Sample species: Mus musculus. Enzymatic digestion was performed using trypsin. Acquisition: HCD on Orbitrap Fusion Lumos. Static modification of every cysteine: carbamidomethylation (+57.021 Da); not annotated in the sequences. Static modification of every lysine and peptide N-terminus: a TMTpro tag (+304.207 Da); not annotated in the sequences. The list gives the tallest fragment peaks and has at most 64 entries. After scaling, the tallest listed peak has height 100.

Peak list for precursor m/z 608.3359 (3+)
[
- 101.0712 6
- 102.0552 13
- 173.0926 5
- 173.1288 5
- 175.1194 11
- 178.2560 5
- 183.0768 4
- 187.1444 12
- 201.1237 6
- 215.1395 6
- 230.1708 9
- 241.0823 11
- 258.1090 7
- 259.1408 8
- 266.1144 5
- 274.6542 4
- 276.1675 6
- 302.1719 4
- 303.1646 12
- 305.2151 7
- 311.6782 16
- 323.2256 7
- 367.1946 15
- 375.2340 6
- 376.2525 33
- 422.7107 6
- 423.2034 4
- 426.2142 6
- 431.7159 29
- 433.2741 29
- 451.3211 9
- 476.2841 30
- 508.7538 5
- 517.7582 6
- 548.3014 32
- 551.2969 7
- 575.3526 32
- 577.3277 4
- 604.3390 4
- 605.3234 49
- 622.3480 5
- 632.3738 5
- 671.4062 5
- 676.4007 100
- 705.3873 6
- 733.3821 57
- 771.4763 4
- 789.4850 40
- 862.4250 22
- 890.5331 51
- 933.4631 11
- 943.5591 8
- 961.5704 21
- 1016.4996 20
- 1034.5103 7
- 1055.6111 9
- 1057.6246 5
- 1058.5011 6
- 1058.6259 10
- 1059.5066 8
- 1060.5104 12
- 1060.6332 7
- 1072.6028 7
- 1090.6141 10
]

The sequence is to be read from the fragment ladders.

The precursor appears at m/z 608.3359 with charge 3+; its neutral mass is 1821.986 Da.

y ladder, starting at 19.018 for water plus a proton, read from the C-terminus:
y1 175.1194: +156.1016 = R
y2 276.1675: +101.0481 = T
y3 375.2340: +99.0665 = V
y4 476.2841: +101.0501 = T
y5 575.3526: +99.0685 = V
y6 676.4007: +101.0481 = T
y7 789.4850: +113.0843 = L/I
y8 890.5331: +101.0481 = T
y9 961.5704: +71.0373 = A
y10 1090.6141: +129.0437 = E
Beyond the last y ion, up to the whole peptide (MH+): 732.38 = a gap, not read here

b series, read from the N-terminus, beginning at a proton (1.007):
b1 376.2525: +375.2452 = A with the terminal +304.21
b2 433.2741: +57.0216 = G
b3 548.3014: +115.0273 = possibly D
b4 605.3234: +57.0220 = G
b5 733.3821: +128.0587 = Q
b6 862.4250: +129.0429 = E
b7 933.4631: +71.0381 = A
b8 1034.5103: +101.0472 = T

So far the sequence reads AG(115.0273 Da)GQEATLTVTVTR, with masses in place of the unread parts. I and L are not distinguished.

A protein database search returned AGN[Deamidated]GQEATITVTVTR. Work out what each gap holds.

N[Deamidated] weighs 115.027, for the gap of 115.0273.
Its calculated mass is 1821.976 Da, and the precursor gives 1821.986.

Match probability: 0.99
Assignments: [(101.0712, "imm(Q)"), (102.0552, "imm(E)"), (173.0926, "int AT"), (173.1288, "int TV-CO"), (175.1194, "y1"), (187.1444, "int TI-CO"), (201.1237, "int TV"), (215.1395, "int TI"), (258.1090, "int QE"), (259.1408, "y2-NH3"), (276.1675, "y2"), (302.1719, "int TVT"), (305.2151, "cleaved tag"), (375.2340, "y3"), (376.2525, "b1"), (433.2741, "b2"), (476.2841, "y4"), (548.3014, "b3"), (575.3526, "y5"), (577.3277, "a4"), (605.3234, "b4"), (676.4007, "y6"), (705.3873, "a5"), (733.3821, "b5"), (771.4763, "y7-H2O"), (789.4850, "y7"), (862.4250, "b6"), (890.5331, "y8"), (933.4631, "b7"), (943.5591, "y9-H2O"), (961.5704, "y9"), (1016.4996, "b8-H2O"), (1034.5103, "b8"), (1072.6028, "y10-H2O"), (1090.6141, "y10")]